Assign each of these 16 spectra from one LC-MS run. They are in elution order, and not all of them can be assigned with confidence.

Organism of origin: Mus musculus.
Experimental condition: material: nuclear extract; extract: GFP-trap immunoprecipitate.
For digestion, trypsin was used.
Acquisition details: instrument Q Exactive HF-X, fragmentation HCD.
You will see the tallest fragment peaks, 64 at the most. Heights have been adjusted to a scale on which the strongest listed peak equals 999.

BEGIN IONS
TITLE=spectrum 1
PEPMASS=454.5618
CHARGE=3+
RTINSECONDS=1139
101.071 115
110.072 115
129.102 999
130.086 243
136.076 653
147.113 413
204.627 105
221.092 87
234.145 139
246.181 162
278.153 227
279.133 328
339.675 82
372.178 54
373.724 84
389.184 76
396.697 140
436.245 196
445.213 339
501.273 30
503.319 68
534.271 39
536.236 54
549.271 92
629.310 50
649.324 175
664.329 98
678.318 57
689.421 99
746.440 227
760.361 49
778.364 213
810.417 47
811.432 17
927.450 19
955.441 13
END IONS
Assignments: no assignments
Top candidate: not identified

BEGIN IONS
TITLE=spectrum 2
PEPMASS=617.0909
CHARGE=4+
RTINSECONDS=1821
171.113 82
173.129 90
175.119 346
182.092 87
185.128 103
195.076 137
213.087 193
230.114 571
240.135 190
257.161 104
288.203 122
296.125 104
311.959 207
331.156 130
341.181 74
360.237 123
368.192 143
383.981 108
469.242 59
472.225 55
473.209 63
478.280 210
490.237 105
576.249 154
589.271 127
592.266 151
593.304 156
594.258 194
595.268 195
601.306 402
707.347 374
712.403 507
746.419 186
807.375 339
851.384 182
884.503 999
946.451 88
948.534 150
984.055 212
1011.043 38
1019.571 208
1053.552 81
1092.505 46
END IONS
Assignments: b2-NH3+ 213.087, b2+ 230.114, int PAA 240.135, y2-H2O+ 257.161, int TPAA 341.181, int PAAQ 368.192, y4-NH3+ 469.242, y20+++ 712.403, y16++ 884.503, y17++ 948.534, y18++ 984.055, y19++ 1019.571
Top candidate: TQTPAAQPVPRPVSQARPPPNQK 90%
Explained intensity: 42%
Bonds covered: 6 of 22
Order not fixed by the main ion series: T1-Q2, P8-K23

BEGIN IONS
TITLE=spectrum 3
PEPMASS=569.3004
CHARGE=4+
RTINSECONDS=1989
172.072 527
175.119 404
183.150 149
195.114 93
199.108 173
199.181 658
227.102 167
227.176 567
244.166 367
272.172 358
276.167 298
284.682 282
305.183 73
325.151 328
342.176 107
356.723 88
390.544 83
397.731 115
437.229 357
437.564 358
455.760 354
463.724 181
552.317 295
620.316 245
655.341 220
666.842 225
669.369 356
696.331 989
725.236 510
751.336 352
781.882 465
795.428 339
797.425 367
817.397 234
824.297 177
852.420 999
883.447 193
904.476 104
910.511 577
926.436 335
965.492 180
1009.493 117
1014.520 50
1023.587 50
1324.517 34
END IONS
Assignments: y2+ 244.166, y7++ 356.723, b12++ 666.842, b14++ 781.882, b15++ 817.397, b8+ 965.492
Top candidate: DDDRIPRPQPAATEAKAPTPK 60%; alternatively another sequence or form 40%

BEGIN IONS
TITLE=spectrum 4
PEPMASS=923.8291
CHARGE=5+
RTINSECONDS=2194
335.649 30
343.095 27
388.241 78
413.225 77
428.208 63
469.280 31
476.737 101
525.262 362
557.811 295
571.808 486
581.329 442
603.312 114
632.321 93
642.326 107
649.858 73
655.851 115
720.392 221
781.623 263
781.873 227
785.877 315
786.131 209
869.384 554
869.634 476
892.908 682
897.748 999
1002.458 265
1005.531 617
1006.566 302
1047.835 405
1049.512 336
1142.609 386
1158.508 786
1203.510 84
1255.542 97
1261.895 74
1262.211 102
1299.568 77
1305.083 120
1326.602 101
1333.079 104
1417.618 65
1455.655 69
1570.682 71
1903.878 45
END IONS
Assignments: no assignments
Top candidate: not identified

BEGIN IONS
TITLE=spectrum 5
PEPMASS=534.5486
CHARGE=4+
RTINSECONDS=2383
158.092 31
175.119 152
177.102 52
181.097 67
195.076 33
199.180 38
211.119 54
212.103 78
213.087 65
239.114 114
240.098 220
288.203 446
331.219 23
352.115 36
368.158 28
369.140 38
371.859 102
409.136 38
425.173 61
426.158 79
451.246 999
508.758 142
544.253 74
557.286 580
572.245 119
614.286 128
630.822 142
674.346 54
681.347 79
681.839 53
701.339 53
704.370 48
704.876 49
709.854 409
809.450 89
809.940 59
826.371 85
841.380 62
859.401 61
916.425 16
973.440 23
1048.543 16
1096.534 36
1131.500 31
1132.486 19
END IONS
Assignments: no assignments
Top candidate: unidentified

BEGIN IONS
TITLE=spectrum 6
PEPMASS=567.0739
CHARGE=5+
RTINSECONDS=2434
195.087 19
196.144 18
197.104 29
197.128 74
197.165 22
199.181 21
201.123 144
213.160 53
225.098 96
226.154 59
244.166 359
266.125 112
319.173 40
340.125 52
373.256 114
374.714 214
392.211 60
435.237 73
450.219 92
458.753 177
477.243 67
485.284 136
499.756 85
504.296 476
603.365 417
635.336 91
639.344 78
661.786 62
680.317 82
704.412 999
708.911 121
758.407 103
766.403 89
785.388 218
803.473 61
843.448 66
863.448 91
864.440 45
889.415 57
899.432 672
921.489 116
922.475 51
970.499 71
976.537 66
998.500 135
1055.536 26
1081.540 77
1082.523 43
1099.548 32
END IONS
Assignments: no assignments
Top candidate: not identified
Some peaks fit a peptide that may have been co-isolated: AVQRGSADNVTVMVVR, 3+, precursor 567.97. Ions: y3+ 373.256, y4+ 504.296, y5+ 603.365, y6+ 704.412, b8+ 785.388, b9+ 899.432, b10+ 998.500, b11+ 1099.548

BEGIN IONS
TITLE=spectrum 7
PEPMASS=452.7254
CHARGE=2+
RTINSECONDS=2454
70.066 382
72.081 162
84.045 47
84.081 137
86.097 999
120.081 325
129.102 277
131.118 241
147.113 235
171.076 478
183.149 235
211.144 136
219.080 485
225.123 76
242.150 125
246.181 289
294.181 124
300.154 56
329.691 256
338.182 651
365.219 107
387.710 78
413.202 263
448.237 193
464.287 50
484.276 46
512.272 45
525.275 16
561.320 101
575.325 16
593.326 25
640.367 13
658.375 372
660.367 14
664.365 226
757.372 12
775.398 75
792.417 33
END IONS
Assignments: immonium P 70.066, immonium V 72.081, immonium K-NH3 84.081, immonium L/I 86.097, y1-H2O+ 129.102, y1+ 147.113, int PI-CO 183.149, int PI 211.144, a2+ 219.080, y2+ 246.181, y6++ 329.691, int PISD 413.202, y4+ 448.237, int PISDV 512.272, y5+ 561.320, y6-H2O+ 640.367, y6+ 658.375
Top candidate: DMPISDVK 90%
Explained intensity: 62%
Bonds covered: 5 of 7
Order not fixed by the main ion series: D1-M2, S5-D6

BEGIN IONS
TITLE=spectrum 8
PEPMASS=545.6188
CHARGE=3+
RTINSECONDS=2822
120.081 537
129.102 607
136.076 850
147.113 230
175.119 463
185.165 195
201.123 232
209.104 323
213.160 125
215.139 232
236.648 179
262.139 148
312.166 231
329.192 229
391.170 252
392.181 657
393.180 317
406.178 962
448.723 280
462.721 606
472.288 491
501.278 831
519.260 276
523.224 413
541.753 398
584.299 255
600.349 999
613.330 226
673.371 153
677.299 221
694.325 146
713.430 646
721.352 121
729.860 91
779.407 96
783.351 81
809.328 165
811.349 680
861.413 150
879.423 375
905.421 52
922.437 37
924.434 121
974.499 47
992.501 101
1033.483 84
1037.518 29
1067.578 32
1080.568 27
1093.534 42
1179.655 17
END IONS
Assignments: no assignments
Top candidate: no confident match

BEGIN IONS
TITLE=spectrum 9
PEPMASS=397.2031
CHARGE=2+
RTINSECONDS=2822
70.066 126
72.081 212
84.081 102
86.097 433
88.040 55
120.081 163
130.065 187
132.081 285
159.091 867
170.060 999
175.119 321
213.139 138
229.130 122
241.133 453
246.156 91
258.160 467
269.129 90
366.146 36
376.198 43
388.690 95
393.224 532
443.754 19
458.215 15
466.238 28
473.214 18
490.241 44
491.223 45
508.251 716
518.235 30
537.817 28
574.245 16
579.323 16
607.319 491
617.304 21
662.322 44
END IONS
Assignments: no assignments
Top candidate: not identified

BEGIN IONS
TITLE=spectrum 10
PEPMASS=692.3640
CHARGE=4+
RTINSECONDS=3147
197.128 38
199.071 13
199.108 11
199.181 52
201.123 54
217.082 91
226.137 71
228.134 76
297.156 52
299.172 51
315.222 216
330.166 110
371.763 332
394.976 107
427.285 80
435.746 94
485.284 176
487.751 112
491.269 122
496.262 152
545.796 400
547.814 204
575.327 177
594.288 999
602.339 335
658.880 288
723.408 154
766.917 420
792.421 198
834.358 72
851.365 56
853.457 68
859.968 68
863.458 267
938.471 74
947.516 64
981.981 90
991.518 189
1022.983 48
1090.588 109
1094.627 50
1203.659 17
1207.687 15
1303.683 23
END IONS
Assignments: no assignments
Top candidate: none found

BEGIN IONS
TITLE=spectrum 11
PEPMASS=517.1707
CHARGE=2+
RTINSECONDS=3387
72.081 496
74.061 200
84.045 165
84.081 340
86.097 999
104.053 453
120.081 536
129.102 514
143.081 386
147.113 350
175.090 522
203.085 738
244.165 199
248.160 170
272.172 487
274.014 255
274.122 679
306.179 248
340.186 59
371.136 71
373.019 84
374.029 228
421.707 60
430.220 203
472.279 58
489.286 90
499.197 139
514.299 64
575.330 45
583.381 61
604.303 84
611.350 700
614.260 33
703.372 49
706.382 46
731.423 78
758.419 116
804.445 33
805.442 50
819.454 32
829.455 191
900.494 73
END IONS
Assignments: no assignments
Top candidate: unassigned
Some peaks fit a peptide that may have been co-isolated: MAAFPLEPR, 2+, precursor 516.27. Ions: b2+ 203.085, y2+ 272.172, b3+ 274.122, y4+ 514.299, y5+ 611.350, y6+ 758.419, y7+ 829.455, y8+ 900.494

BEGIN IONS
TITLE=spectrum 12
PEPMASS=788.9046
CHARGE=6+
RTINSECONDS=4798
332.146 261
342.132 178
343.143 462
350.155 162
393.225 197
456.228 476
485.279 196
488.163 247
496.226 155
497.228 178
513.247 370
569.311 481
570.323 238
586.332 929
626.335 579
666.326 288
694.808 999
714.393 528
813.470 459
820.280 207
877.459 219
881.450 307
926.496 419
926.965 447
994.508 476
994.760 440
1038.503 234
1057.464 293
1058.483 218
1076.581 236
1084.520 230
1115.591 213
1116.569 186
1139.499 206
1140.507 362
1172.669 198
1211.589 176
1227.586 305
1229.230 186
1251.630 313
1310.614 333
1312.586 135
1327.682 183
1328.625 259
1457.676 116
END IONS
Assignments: no assignments
Top candidate: not identified

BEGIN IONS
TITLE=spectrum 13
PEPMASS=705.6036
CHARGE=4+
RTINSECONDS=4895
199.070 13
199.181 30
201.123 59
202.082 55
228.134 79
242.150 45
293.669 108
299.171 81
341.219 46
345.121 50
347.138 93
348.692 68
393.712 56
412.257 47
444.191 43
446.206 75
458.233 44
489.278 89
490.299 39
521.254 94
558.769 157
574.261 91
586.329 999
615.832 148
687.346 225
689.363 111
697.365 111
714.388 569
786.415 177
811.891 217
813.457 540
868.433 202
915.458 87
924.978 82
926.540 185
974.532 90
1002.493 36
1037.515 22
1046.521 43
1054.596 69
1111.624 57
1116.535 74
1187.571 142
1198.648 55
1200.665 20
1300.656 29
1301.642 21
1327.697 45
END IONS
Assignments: no assignments
Top candidate: no reliable match

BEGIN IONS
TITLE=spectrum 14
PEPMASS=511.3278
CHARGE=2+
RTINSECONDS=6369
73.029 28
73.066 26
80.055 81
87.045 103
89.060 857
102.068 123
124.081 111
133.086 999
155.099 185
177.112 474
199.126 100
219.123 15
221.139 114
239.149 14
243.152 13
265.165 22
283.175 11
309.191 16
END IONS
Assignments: no assignments
Top candidate: unknown

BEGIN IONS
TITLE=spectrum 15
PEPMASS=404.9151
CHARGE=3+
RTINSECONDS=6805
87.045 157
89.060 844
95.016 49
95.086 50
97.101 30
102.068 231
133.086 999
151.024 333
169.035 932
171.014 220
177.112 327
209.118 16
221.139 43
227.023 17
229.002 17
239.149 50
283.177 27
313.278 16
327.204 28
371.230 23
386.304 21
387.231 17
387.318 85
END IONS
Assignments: no assignments
Top candidate: not identified

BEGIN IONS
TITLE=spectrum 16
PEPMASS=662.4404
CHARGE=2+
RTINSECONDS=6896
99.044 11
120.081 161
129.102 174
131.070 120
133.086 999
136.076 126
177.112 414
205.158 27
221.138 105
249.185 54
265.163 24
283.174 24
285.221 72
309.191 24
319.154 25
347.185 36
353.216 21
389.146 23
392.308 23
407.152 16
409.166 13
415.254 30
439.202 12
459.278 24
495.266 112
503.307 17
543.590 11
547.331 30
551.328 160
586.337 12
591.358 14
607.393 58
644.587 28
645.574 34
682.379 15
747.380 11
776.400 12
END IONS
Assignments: no assignments
Top candidate: none found